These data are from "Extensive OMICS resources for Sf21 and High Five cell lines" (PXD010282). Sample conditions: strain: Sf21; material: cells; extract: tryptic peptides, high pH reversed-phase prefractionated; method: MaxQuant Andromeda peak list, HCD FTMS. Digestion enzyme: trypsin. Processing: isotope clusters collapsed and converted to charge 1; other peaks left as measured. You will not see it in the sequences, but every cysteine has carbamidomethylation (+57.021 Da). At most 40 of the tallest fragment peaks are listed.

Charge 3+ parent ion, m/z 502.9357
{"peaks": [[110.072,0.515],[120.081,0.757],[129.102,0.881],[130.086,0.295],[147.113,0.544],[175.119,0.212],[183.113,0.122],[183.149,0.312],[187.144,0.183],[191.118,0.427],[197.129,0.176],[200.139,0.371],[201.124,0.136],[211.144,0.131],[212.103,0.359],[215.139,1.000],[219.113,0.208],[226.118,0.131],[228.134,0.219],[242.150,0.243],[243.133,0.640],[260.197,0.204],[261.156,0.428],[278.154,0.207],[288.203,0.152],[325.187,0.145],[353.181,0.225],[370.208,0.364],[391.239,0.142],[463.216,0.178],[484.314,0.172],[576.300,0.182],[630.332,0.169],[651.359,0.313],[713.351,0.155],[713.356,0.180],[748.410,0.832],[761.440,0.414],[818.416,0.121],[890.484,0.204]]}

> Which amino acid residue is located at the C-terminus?
Lysine [K].

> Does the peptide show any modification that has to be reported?
None.

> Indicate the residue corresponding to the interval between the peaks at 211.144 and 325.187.
The gap is 114.043, which matches asparagine (N), residue mass 114.043.

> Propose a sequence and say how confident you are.
LPNLNELHLSDNK (0.99)

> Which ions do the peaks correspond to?
110.072: imm. H | 129.102: y1-H2O | 130.086: y1-NH3 | 147.113: y1 | 183.149: a2 | 211.144: b2 | 261.156: y2 | 325.187: b3 | 463.216: y4 | 576.300: y5 | 713.356: y6

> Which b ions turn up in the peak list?
b2 and b3.

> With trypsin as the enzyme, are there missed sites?
None were missed.